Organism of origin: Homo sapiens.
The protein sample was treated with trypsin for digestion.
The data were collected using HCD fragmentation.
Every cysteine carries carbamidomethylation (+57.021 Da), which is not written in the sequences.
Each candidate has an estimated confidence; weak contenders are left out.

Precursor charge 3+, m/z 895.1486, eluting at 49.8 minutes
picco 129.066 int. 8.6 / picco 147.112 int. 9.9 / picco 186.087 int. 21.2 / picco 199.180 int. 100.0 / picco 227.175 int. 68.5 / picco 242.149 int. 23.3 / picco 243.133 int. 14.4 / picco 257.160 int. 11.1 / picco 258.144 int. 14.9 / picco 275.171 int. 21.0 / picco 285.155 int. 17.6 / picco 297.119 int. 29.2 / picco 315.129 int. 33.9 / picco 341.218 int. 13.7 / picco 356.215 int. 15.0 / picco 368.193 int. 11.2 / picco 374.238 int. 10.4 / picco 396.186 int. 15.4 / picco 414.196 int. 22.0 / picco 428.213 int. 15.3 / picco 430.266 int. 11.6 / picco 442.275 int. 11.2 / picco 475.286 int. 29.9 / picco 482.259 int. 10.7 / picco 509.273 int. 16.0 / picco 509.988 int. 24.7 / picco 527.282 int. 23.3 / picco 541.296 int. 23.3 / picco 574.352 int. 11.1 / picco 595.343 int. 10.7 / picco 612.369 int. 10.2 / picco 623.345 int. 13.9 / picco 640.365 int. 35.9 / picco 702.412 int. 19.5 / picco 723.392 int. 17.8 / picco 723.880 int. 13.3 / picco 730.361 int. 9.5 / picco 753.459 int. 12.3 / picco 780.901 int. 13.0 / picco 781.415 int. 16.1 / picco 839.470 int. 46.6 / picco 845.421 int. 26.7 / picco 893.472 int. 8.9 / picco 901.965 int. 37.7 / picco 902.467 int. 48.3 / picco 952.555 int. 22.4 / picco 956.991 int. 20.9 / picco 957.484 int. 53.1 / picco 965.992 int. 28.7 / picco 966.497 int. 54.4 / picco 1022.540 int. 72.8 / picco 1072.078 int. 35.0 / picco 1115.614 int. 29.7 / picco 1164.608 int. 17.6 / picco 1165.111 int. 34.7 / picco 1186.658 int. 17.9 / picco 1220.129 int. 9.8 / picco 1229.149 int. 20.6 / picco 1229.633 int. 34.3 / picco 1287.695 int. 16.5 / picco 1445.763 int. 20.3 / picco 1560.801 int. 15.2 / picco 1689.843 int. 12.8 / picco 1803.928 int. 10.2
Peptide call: LLEGQVIQLEDGTTAYIHQVTVQK
Posterior probability: 99%
Modifications: none
Formula: C119H195N31O39
Mass error: +0.4 ppm
Intensity explained: 83%
Backbone bonds with an ion: 20 of 23
Protein match: Zinc finger protein 76 (ZNF76, P36508)
Position in protein: 28-51
Residues whose order the peaks leave open: G4-Q5, G12-T13
Explained peaks:
199.180: a2
1022.540: y18++
227.175: b2
966.497: y17++ isotope
957.484: y17-NH3++
902.467: y16++ isotope
839.470: y7
901.965: y16++
640.365: b6
1072.078: y19++
1165.111: y21++ isotope
315.129: int. EGQ
475.286: y4
1115.614: y9
297.119: int. EGQ-H2O
965.992: y17++
845.421: y15++
242.149: int. IQ
541.296: b5
952.555: y8
414.196: int. EGQV
186.087: int. GQ
275.171: y2
956.991: y17-H2O++
1445.763: y13
702.412: y6
1186.658: y10
723.392: y13++
285.155: int. GQV
1164.608: y21++
1287.695: y11
428.213: int. LEGQ
1560.801: y14
356.215: b3
258.144: y2-NH3
243.133: int. LE
623.345: b6-NH3
341.218: int. QVI
780.901: y14++
1689.843: y15
753.459: b7
574.352: y5
257.160: y2-H2O
374.238: y3
612.369: a6
147.112: y1
1220.129: y22-H2O++